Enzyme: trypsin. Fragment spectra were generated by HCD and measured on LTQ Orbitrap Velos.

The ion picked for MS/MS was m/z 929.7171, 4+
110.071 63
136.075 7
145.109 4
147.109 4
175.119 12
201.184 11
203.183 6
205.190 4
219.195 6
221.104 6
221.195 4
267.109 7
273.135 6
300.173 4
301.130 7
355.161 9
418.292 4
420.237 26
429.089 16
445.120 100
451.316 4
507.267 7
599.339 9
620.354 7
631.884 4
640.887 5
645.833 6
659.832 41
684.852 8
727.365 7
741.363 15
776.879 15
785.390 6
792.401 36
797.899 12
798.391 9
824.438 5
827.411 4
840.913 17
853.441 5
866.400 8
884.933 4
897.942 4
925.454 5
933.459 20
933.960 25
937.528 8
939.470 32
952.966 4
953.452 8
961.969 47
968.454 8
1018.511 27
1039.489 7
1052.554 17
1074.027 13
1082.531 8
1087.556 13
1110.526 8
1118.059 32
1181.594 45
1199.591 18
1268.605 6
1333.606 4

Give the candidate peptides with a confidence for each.
(itraq8)-DSLGDFIEHYAQLGPSSPEQLAAGAEEGGGPRR
Reliability: highly likely

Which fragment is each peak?
y1 at 175.119, y6 at 599.339, y6 2+ at 300.173, y14 2+ at 684.852, y16 2+ at 797.899, y18 2+ at 884.933, y19 2+ at 933.459, y20 2+ at 961.969, y21 2+ at 1018.511, y22 2+ at 1082.531, y23 2+ at 1118.059, y24 2+ at 1199.591, b1 at 420.237, b2 at 507.267, b3 at 620.354, b5 at 792.401, b6 at 939.470, b7 at 1052.554, b8 at 1181.594, b9 2+ at 659.832, b10 2+ at 741.363, b11 2+ at 776.879, b12 2+ at 840.913, y10-NH3 at 968.454, y11-NH3 at 1039.489, y12-NH3 at 1110.526, y20-H2O 2+ at 952.966, y20-NH3 2+ at 953.452, y22-NH3 2+ at 1074.027, parent-NH3 4+ at 925.454, int EH at 267.109, int HY-CO at 273.135, int HY at 301.130, int PEQ at 355.161, imm(H) at 110.071, imm(Y) at 136.075, y16 2+ isotope at 798.391, y19 2+ isotope at 933.960

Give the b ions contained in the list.
b1, b2, b3, b5, b6, b7, b8, b9, b10, b11 and b12.

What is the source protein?
Transcriptional regulator protein Pur-beta (Purb, Q68A21, Rattus norvegicus), residues 88 to 120; it is shared, with other genes numbering 1.

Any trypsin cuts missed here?
Missed sites: 1, after R32.